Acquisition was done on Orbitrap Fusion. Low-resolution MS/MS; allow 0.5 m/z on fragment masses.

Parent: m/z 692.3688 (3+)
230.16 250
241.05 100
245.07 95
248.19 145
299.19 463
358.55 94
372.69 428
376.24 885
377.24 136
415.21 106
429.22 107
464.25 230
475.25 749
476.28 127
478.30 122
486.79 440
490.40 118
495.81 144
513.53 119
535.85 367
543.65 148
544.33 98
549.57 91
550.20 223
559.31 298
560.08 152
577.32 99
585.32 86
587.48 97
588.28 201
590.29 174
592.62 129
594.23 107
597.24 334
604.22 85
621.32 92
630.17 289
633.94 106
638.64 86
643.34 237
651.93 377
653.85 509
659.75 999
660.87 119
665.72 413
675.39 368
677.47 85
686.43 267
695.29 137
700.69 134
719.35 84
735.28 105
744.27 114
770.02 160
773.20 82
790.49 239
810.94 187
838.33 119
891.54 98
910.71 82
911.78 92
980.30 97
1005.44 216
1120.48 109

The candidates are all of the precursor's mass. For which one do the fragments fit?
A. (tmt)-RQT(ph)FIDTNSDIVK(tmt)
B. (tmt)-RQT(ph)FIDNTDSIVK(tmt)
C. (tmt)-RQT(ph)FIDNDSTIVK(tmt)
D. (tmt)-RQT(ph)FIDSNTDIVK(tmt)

(tmt)-RQT(ph)FIDNTDSIVK(tmt), option B.

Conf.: 99%
Fragment assignments: b3-H3PO4++ (299.19), b4-H3PO4++ (372.69), y1 (376.24), y1 13C (377.24), b5-H3PO4++ (429.22), y2 (475.25), y2 13C (476.28), b5++ (478.30), b6-H3PO4++ (486.79), b6++ (535.85), b7-H3PO4++ (543.65), y3 (588.28), b8-H3PO4++ (594.23), b3-H3PO4 (597.24), b8++ (643.34), b9-H3PO4++ (651.93), prec-H3PO4+++ (659.75), y4 (675.39), prec-H2O+++ (686.43), b3 (695.29), b9++ (700.69), b10-H2O++ (735.28), b10++ or b4-H3PO4 (744.27), y5 (790.49), y6 (891.54), y7 (1005.44), y8 (1120.48)